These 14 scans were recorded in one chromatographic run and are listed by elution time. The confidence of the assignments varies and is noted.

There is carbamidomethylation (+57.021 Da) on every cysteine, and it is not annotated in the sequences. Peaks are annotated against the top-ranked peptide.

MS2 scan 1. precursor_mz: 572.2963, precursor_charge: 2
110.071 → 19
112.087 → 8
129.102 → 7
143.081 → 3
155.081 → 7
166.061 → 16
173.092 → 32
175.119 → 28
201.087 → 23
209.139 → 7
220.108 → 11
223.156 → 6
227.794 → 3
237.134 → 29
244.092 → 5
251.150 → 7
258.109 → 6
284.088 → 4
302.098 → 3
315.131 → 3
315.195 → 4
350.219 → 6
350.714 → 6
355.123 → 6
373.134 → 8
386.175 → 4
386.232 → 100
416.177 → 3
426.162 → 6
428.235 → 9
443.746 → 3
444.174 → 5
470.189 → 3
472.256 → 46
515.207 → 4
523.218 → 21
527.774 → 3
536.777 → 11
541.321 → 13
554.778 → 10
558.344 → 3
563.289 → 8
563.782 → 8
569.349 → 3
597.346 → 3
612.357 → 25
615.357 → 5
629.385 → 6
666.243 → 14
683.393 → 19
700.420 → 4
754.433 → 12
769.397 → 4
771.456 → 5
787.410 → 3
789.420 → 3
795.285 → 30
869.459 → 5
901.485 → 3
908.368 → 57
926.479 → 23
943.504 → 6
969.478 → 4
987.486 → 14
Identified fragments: y1 +R (175.12), y4 +LNR (558.34), y5 +A (629.39), y5++ (315.20), y6 +A (700.42), y6++ (350.71), y7 +A (771.46), y7++ (386.23), y8++ +D (443.75), y9 +G (943.50), y9++ (472.26), y10++ +E (536.78), b2 +AE (201.09), b3 +G (258.11), b4 +D (373.13), b5 +A (444.17), b6 +A (515.21), b10 (969.48), y3-NH3 (428.24), y4-NH3 (541.32), y5-NH3 (612.36), y6-NH3 (683.39), y7-NH3 (754.43), y8-NH3 (869.46), y9-NH3 (926.48), y10-H2O++ (527.77), b4-H2O (355.12), b5-H2O (426.16), a2 (173.09), a5 (416.18), parent-H2O++ (563.29), parent-NH3++ (563.78), int(AA) (143.08), int(GDA) (244.09), int(EGD-H2O) (284.09), int(EGD) (302.10), int(GDAA) (315.13), immonium R-NH3 (112.09)
Candidate: AEGDAAALNRR (confidence 0.99)
Matched intensity: 61% | Protein's organism: Mus musculus | Residues the ladder does not order: L8-R10
Probably co-isolated: VHLEGCCGGR (2+, m/z 572.75): b2 (237.13), b3 (350.22), y6 (666.24), y7 (795.29), y8 (908.37)

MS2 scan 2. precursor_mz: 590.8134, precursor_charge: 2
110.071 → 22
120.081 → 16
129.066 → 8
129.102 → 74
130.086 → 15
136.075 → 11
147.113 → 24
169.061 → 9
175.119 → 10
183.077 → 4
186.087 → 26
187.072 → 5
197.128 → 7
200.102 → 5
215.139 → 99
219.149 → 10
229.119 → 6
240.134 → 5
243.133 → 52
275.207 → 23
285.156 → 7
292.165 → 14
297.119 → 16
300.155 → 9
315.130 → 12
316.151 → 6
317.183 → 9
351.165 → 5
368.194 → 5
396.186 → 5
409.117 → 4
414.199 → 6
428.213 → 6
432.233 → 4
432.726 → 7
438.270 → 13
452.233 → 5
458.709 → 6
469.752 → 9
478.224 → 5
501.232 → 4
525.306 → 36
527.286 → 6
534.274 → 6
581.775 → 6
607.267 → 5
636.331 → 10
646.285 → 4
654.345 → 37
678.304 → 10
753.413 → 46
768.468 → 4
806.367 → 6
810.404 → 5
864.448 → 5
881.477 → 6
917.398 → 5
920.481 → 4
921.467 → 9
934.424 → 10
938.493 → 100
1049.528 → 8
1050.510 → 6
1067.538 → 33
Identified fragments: y1 +K (147.11), y2 +K (275.21), y3 +Y (438.27), y4 +S (525.31), y5 +E (654.35), y6 +V (753.41), y7 +Q (881.48), y8 +G (938.49), y8++ (469.75), y9 +E (1067.54), y9++ (534.27), b2 +LE (243.13), b3 +G (300.16), b4 +Q (428.21), b5 +V (527.29), y1-H2O (129.10), y1-NH3 (130.09), y5-H2O (636.33), y7-NH3 (864.45), y7-H2O++ (432.23), y7-NH3++ (432.73), y8-H2O (920.48), y8-NH3 (921.47), y9-H2O (1049.53), y9-NH3 (1050.51), a2 (215.14), int(EG-H2O) (169.06), int(GQ) (186.09), int(EG) (187.07), int(VE) (229.12), int(GQV) (285.16), int(YK) (292.17), int(EGQ-H2O) (297.12), int(EGQ) (315.13), int(VES) (316.15), int(EGQV) (414.20), immonium Y (136.08)
Candidate: LEGQVESYKK (confidence 0.99)
Matched intensity: 80% | Protein's organism: Mus musculus | Residues the ladder does not order: none

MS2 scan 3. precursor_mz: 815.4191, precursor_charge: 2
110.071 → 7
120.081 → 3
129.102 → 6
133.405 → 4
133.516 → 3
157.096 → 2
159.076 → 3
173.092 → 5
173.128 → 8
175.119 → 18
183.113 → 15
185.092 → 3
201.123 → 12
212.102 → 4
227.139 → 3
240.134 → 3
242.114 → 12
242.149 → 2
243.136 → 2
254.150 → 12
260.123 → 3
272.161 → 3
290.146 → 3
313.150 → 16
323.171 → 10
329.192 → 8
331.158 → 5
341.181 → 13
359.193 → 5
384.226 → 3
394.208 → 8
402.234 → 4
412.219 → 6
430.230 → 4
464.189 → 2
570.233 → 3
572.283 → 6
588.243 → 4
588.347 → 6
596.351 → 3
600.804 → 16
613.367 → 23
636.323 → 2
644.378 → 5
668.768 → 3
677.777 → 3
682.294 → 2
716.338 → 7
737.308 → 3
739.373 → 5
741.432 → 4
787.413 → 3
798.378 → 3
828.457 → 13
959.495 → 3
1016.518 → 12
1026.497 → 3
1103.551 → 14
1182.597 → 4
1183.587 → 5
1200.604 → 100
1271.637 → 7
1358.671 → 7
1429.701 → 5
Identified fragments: y1 +R (175.12), y2 +D (290.15), y5 +PLL (613.37), y7 +SQ (828.46), y8 +M (959.50), y9 +G (1016.52), y10 +S (1103.55), y11 +P (1200.60), y11++ (600.80), y12 +A (1271.64), y12++ (636.32), y13 +S (1358.67), y14 +A (1429.70), b2 +VT (201.12), b3 +A (272.16), b4 +S (359.19), b5 +A (430.23), y11-H2O (1182.60), y11-NH3 (1183.59), b2-H2O (183.11), b3-H2O (254.15), b4-H2O (341.18), b5-H2O (412.22), a2 (173.13), a5 (402.23), int(PS-CO) (157.10), int(AS) (159.08), int(TA) (173.09), int(PS) (185.09), int(PSG) (242.11), int(TAS) (260.12), int(SQP) (313.15), int(TASA) (331.16), int(PSGMSQ) (588.24)
Candidate: VTASAPSGMSQPLLDR (confidence 0.99)
Matched intensity: 74% | Protein's organism: Mus musculus | Residues the ladder does not order: V1-T2, S10-Q11, P12-L14

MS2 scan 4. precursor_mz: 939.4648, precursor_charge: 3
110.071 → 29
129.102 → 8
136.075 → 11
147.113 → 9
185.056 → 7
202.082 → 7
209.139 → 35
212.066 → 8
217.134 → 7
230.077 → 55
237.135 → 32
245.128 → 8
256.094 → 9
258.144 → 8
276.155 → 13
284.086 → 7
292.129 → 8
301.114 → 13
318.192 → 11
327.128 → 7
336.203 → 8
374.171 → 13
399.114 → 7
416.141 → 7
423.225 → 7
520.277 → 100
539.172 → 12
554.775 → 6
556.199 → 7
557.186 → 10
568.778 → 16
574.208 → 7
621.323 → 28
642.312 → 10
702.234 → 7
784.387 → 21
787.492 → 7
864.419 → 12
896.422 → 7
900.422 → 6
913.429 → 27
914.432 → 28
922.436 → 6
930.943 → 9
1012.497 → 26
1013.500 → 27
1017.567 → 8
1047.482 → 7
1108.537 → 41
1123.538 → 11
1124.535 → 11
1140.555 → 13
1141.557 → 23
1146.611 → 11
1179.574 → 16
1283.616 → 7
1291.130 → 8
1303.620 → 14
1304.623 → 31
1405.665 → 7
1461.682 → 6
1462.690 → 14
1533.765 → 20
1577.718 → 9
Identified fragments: y10 (864.42), y12 +PF (1108.54), y12++ (554.78), y13 +A (1179.57), y17 (1533.77), b2 +HV (237.14), b3 +V (336.20), b10++ (568.78), b11 +F (1283.62), b11++ (642.31), b3-H2O (318.19), a2 (209.14), int(TGV) (258.14), int(FSG) (292.13), immonium H (110.07)
Candidate: HVVFTAETHNFPTGVAPFSGATTGTGGR (confidence 0.90)
Matched intensity: 27% | Protein's organism: Mus musculus | Residues the ladder does not order: H1-V2, F4-N10, P12-V15, P17-F18, S19-R28
Probably co-isolated: DNADGTYQVEYTPFEK (2+, m/z 938.91): y1 (147.11), b2 (230.08), y2 (276.16), b3 (301.11), b4 (416.14), y3 (423.23), y4 (520.28), b6 (574.21), y5 (621.32), y6 (784.39), y7 (913.43), y8 (1012.50), y9 (1140.56), y10 (1303.62), y12 (1461.68)

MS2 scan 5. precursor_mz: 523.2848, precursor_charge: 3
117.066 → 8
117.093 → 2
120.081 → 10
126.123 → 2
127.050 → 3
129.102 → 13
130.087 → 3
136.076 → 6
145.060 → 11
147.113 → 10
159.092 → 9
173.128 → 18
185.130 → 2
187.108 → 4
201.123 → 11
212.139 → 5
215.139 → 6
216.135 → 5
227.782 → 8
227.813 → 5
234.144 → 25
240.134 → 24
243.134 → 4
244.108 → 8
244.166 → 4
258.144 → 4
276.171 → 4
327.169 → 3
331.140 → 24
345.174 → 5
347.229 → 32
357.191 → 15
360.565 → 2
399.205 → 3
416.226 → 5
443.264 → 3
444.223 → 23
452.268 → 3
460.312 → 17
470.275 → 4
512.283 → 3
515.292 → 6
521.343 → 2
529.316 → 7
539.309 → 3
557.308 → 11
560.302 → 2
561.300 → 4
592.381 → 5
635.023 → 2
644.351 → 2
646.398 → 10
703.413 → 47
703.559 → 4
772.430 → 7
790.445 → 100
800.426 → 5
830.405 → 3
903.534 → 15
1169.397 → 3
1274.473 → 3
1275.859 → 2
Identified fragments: y1 +K (147.11), y2 +S (234.14), y3 +I (347.23), y6 +TWR (790.45), y7 +L (903.53), y7++ (452.27), y9++ +GP (529.32), y1-H2O (129.10), y1-NH3 (130.09), y2-H2O (216.14), y7-H2O++ (443.26), immonium W (159.09)
Candidate: MIHEGPLTWRISK (confidence 0.98)
Matched intensity: 37% | Protein's organism: Mus musculus | Residues the ladder does not order: M1-E4, G5-P6, T8-R10

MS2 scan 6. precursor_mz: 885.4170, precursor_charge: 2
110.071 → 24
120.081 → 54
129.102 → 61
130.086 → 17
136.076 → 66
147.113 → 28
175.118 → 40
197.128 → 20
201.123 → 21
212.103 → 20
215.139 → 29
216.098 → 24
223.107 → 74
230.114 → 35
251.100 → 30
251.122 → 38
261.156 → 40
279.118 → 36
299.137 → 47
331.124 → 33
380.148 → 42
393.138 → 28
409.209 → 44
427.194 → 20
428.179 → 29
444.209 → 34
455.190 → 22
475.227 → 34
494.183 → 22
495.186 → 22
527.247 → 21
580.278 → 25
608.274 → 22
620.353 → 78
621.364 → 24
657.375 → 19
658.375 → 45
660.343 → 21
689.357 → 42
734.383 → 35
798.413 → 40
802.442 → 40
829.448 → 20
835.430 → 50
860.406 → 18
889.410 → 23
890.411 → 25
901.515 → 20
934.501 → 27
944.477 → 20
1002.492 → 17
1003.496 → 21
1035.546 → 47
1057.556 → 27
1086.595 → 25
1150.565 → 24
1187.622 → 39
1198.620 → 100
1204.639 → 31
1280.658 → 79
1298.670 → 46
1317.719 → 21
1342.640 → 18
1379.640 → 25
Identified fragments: y1 +K (147.11), y5 (660.34), y7 +ND (889.41), y8 +L (1002.49), b2 +MF (279.12), y1-H2O (129.10), y1-NH3 (130.09), a2 (251.12), immonium F (120.08), y7 isotope (890.41), y8 isotope (1003.50)
Candidate: MFLNDFLNDQNRDK (confidence 0.90)
Matched intensity: 16% | Protein's organism: Mus musculus | Residues the ladder does not order: M1-F2, L3-F6, N8-D9, Q10-D13

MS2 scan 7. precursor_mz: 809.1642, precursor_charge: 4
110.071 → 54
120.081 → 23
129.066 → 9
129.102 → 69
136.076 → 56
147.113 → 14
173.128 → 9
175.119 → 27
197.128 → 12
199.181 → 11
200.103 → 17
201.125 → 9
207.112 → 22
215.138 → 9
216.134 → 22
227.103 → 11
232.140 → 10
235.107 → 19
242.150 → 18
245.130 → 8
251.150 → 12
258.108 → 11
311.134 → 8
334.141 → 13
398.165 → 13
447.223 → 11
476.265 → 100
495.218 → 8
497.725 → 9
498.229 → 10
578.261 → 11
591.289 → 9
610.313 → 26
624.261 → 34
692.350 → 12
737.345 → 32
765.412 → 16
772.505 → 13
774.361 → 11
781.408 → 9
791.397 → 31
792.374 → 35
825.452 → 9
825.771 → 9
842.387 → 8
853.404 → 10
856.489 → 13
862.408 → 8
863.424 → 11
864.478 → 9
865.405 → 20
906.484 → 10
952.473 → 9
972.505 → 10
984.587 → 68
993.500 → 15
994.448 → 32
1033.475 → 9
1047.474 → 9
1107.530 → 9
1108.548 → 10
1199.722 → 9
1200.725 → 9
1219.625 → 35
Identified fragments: y1 +R (175.12), y7 (853.40), y8 +V (952.47), a2 (199.18), immonium H (110.07), immonium F (120.08), immonium Y (136.08)
Candidate: ILTQPHFMALLQTHDVVAHEVYSDEALR (confidence 0.60); else something else (confidence 0.40)

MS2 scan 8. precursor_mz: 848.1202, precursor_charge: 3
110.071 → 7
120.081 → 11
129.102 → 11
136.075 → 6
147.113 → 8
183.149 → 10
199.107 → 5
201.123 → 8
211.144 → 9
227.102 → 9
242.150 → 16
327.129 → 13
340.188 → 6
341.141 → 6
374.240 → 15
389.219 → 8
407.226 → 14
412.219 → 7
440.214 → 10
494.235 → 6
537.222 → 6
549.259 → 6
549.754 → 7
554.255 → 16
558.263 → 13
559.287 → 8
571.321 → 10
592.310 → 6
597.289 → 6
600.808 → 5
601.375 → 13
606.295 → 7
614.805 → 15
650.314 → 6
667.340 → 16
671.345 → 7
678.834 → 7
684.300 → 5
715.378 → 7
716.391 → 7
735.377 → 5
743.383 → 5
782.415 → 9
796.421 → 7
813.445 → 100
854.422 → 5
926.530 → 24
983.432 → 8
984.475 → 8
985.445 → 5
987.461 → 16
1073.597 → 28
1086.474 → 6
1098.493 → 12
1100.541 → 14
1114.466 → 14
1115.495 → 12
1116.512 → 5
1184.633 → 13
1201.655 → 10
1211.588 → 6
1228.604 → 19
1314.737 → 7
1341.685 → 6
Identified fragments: y1 +K (147.11), y3 +NI (374.24), y6 +DNI (716.39), y7 +P (813.45), y7++ (407.23), y8 +L (926.53), y9 +F (1073.60), y10 +Q (1201.66), y11 +I (1314.74), b2 +LP (211.14), b3 +E (340.19), b9 (987.46), b9++ (494.24), b10 +I (1100.54), b11 +Q (1228.60), b11++ (614.81), b12 +I (1341.69), b12++ (671.35), b13++ +Q (735.38), y1-H2O (129.10), y7-NH3 (796.42), y10-NH3 (1184.63), b6-H2O (597.29), b8-H2O (854.42), b11-NH3 (1211.59), b11-NH3++ (606.30), a2 (183.15), int(PE-CO) (199.11), int(PE) (227.10), int(IQ) (242.15), int(PDN) (327.13), int(IQF) (389.22), int(LPDN) (440.21), int(PDNIN) (554.26), int(PDNINI) (667.34), immonium F (120.08)
Candidate: LPESSTKEDIQIQFLPDNINIK (confidence 0.99)
Matched intensity: 69% | Protein's organism: Mus musculus | Residues the ladder does not order: L1-P2, S4-D9, D17-I19, N20-I21

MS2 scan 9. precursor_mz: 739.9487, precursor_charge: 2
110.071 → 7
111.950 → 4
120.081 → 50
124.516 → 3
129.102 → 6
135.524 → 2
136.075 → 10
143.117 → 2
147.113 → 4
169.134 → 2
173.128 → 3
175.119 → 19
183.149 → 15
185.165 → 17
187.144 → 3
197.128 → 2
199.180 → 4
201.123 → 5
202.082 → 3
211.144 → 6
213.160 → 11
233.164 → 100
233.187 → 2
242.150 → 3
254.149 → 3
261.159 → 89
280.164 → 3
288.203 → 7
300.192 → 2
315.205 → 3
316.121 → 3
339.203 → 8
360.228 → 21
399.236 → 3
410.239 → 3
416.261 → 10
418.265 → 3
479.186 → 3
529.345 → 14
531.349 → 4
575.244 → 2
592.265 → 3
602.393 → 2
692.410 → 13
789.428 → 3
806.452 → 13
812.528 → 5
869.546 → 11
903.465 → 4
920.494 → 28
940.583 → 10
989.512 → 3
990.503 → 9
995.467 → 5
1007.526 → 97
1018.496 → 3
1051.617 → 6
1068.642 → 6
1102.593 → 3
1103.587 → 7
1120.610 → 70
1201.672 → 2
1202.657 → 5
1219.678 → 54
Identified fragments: y1 +K (147.11), y4 +GTL (418.27), y5 +L (531.35), y6 +A (602.39), y8 +PL (812.53), y9 +G (869.55), y10 +A (940.58), y11 +Q (1068.64), b2 +LS (201.12), y1-H2O (129.10), y11-NH3 (1051.62), b3-H2O (280.16), a2 (173.13)
Candidate: LSPIQAGPLALGTLK (confidence 0.90)
Matched intensity: 8% | Protein's organism: Mus musculus | Residues the ladder does not order: L1-S2, P3-I4, P8-L9, G12-L14

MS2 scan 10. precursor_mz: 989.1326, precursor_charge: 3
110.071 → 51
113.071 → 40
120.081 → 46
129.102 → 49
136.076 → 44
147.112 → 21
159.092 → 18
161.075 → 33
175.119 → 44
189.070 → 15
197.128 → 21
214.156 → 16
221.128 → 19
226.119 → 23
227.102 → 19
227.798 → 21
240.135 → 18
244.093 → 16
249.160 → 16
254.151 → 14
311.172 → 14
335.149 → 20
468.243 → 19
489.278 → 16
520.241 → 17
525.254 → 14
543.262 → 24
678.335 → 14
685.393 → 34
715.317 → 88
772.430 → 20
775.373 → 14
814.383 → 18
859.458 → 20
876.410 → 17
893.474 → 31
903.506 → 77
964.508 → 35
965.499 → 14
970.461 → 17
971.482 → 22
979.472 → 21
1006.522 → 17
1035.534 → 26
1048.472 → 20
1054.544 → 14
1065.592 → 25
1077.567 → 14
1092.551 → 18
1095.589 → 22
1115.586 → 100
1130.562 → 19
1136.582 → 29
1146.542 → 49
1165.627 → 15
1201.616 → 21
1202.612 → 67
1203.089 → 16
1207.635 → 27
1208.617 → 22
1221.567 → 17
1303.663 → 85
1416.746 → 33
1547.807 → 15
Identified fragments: y1 +K (147.11), y6 (685.39), y7 +S (772.43), y8 +S (859.46), y9 +F (1006.52), y10 +A (1077.57), y11 +M (1208.62), y16++ (876.41), y19++ +WSA (1048.47), y21++ +PV (1146.54), y22++ +L (1203.09), b2 +GM (189.07), y1-H2O (129.10), a2 (161.08), int(GEG) (244.09), int(PVWSAH) (678.34), immonium H (110.07), immonium F (120.08), immonium Y (136.08), immonium W (159.09)
Candidate: GMEGSVLPVWSAHGEGYMAFSSPELQAK (confidence 0.90)
Matched intensity: 30% | Protein's organism: Mus musculus | Residues the ladder does not order: G1-M2, E3-V6, P8-V9, W10-A12, H13-Y17, P23-A27

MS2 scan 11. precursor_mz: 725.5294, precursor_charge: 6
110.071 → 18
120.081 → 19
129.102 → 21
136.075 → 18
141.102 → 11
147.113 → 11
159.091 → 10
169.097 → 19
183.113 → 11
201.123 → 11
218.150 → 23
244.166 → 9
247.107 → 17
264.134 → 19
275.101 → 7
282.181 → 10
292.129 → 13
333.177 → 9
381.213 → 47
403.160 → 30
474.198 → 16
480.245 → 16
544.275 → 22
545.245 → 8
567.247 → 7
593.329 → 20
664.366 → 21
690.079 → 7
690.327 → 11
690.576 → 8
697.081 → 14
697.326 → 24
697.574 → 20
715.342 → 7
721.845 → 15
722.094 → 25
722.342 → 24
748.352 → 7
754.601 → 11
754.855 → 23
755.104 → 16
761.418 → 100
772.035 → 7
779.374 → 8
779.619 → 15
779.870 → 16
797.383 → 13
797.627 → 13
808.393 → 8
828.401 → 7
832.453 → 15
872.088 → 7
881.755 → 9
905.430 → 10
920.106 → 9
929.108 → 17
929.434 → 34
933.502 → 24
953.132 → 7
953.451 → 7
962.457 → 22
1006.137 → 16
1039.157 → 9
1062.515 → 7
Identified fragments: y1 +K (147.11), y2 +A (218.15), y3 +D (333.18), y4 +F (480.25), y5 +L (593.33), y6 +A (664.37), y7 +P (761.42), y7++ (381.21), y8 +A (832.45), y9 +T (933.50), b2 +QY (292.13), b21+++ (797.38), y1-H2O (129.10), y2-NH3 (201.12), b2-NH3 (275.10), b3-NH3 (403.16), b4-NH3 (474.20), a2 (264.13), int(AP-CO) (141.10), int(AP) (169.10), int(PAL) (282.18), int(PALFD) (544.28), immonium H (110.07), immonium F (120.08), immonium Y (136.08)
Candidate: QYQAAYEQELKDDLKGDLSGHFEHVMVALVTAPALFDAK (confidence 0.90)
Matched intensity: 52% | Protein's organism: Mus musculus | Residues the ladder does not order: Q1-Y2, Q3-H21, F22-V30

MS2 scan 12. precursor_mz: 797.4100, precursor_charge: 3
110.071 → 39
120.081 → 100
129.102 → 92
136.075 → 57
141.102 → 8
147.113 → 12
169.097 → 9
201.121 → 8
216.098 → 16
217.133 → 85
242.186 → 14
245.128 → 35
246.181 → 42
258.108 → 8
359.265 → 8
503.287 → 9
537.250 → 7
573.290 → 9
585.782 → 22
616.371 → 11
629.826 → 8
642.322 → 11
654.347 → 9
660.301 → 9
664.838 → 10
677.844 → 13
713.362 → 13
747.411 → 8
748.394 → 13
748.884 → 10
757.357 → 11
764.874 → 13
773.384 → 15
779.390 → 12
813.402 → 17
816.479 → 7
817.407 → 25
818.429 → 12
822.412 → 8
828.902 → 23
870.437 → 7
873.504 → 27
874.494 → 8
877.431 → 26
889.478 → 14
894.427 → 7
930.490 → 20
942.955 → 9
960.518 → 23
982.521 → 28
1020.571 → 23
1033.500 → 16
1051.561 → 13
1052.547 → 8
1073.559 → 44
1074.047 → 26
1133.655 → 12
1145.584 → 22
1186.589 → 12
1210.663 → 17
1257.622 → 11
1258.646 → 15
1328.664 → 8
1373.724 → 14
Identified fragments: y2 +KV (246.18), y3 +L (359.27), y6 +EQM (747.41), y8 +AA (889.48), y9 +A (960.52), y11 +HL (1210.66), y12 +Y (1373.72), y19++ (1073.56), b2 +FP (245.13), b7 (757.36), b15++ (822.41), b15-H2O++ (813.40), a2 (217.13), int(PA-CO) (141.10), int(PA) (169.10), int(LK) (242.19), int(EQ) (258.11), int(PATENF) (660.30), immonium H (110.07), immonium F (120.08), immonium Y (136.08)
Candidate: FPPATENFLYHLAAAEQMLKV (confidence 0.99)
Matched intensity: 46% | Protein's organism: Mus musculus | Residues the ladder does not order: F1-P2, P3-N7, F8-L9, H11-L12, E16-M18, K20-V21

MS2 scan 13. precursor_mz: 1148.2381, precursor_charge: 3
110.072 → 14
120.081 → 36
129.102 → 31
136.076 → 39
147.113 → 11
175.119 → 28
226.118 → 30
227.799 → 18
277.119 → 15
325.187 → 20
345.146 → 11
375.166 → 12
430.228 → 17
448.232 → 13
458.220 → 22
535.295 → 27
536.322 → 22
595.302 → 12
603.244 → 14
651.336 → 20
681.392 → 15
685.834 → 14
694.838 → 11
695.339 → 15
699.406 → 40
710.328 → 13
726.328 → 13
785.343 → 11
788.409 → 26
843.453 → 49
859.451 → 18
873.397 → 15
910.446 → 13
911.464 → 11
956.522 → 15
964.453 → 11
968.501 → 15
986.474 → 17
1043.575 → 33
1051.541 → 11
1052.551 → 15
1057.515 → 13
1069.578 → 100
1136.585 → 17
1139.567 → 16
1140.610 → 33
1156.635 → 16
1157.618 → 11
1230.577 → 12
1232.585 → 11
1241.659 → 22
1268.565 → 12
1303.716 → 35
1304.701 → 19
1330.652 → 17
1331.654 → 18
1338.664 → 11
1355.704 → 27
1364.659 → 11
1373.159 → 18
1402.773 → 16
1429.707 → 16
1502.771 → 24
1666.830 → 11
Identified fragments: y1 +R (175.12), y4 +LTF (536.32), y5 +D (651.34), y6 +H (788.41), y7 +A (859.45), y7++ (430.23), y9 +PL (1069.58), y9++ (535.30), y10 +A (1140.61), y11 +T (1241.66), y12 +N (1355.70), y13 +F (1502.77), b4 (345.15), b5 +L (458.22), b7 +KL (699.41), b13++ (694.84), y9-NH3 (1052.55), y12-NH3 (1338.66), b7-H2O (681.39), b13-H2O++ (685.83), int(FE) (277.12), int(PDFQD) (603.24), immonium H (110.07), immonium F (120.08), immonium Y (136.08), b13++ isotope (695.34)
Candidate: ADTGLKLPDFQDSIFEYFNTAPLAHDLTFR (confidence 0.90)
Matched intensity: 50% | Protein's organism: Mus musculus | Residues the ladder does not order: A1-G4, K6-L7, P8-S13, I14-Y17, P22-L23, L27-F29

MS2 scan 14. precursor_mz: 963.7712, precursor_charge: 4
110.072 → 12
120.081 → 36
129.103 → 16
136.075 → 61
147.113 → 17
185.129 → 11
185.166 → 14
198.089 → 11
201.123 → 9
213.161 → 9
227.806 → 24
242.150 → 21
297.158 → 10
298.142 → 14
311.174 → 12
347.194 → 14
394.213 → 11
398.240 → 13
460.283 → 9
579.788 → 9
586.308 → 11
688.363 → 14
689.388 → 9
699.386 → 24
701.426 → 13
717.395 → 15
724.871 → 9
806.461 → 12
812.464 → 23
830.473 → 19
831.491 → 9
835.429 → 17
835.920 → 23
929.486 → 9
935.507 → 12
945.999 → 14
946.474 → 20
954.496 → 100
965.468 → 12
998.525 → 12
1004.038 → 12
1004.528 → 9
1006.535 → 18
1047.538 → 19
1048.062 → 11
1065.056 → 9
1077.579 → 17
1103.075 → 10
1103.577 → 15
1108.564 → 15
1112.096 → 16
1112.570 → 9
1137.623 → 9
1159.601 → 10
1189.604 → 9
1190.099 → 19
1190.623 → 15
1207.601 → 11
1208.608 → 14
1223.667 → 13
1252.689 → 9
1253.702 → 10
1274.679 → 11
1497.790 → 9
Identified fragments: y1 +K (147.11), y3 +AE (347.19), y4 +L (460.28), y6 +LQ (701.43), y11 (1252.69), y13 +NM (1497.79), y17++ (954.50), y18++ +V (1004.04), y19++ +S (1047.54), b2 +AL (185.13), b3 +G (242.15), b8 (717.40), b9 +I (830.47), y1-H2O (129.10), y17-NH3++ (946.00), y20-NH3++ (1103.08), y21-NH3++ (1159.60), b7-H2O (586.31), b8-H2O (699.39), b9-H2O (812.46), b14-H2O (1223.67), int(VL-CO) (185.17), int(TV) (201.12), int(VL) (213.16), int(PAE) (298.14), int(PVGG) (311.17), immonium H (110.07), immonium F (120.08), immonium Y (136.08), y20-NH3++ isotope (1103.58), y11 isotope (1253.70)
Candidate: ALGTGFGIIPVGGTYLIQSVPAELNMDHTVVLQLAEK (confidence 0.90)
Matched intensity: 58% | Protein's organism: Mus musculus | Residues the ladder does not order: A1-L2, T4-I8, P10-Q18, P21-L24, N25-M26, D27-V31, L32-Q33, A35-E36

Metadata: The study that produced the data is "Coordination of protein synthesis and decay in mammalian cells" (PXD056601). Organism: Mus musculus. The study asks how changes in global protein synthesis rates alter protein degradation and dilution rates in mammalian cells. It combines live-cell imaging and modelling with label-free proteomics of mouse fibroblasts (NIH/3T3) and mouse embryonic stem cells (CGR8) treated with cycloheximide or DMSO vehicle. Protease used: trypsin. These are HCD spectra acquired on Orbitrap Exploris 480.